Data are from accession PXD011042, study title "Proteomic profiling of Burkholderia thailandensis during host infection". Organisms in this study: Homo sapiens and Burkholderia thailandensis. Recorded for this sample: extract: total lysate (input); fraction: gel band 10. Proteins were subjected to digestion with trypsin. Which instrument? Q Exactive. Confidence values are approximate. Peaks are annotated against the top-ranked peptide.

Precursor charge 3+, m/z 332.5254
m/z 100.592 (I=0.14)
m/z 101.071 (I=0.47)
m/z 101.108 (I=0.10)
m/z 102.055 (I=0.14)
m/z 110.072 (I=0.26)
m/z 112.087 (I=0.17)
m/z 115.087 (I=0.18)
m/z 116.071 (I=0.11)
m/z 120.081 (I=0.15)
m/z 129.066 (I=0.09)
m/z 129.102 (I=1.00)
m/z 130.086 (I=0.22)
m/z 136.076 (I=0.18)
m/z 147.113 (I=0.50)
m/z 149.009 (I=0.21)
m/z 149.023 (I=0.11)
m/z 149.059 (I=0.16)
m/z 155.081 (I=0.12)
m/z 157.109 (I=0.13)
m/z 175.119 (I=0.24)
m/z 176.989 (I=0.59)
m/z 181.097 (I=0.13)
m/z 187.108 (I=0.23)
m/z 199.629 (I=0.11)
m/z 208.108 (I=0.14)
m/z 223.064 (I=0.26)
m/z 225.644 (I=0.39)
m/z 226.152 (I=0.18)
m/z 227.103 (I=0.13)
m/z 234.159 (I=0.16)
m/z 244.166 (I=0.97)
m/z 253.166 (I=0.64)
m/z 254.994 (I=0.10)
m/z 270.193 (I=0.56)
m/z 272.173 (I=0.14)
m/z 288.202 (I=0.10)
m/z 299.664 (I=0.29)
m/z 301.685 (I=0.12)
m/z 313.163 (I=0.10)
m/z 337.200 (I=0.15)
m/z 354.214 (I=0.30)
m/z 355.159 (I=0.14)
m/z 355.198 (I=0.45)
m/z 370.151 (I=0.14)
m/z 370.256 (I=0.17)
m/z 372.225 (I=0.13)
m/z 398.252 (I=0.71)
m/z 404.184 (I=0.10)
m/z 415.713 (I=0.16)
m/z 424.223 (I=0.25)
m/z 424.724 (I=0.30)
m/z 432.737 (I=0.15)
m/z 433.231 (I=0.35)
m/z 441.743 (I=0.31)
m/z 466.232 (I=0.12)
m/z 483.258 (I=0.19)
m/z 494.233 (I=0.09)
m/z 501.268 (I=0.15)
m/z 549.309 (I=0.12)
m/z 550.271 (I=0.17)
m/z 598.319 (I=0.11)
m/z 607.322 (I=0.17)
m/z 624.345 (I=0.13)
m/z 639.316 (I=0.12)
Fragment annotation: 147.113 = y1, 244.166 = y2, 372.225 = y3, 501.268 = y4, 598.319 = y5, 299.664 = y5^2, 441.743 = y7^2, 270.193 = b2, 398.252 = b3, 199.629 = b3^2, 624.345 = b5, 129.102 = y1-H2O, 130.086 = y1-NH3, 354.214 = y3-H2O, 355.198 = y3-NH3, 483.258 = y4-H2O, 432.737 = y7-H2O^2, 433.231 = y7-NH3^2, 253.166 = b2-NH3, 607.322 = b5-NH3, 370.256 = a3, 227.103 = internal PE, 355.159 = internal QPE, 101.071 = immonium Q, 101.108 = immonium K, 102.055 = immonium E, 112.087 = immonium R-NH3
Candidate sequences: {"LRQPEQPK": 0.99}
Elemental formula: C43H74N14O13 | Monoisotopic mass: 994.5560 Da | Error: -1.6 ppm | Backbone bonds with an ion: 7 of 7 | Source protein: Aspartate--tRNA(Asp/Asn) ligase (aspS, Q2T132) | Location: 592-599 | Taxon: Burkholderia thailandensis | Observed mass: 994.554 Da | Stretches of unproven order: none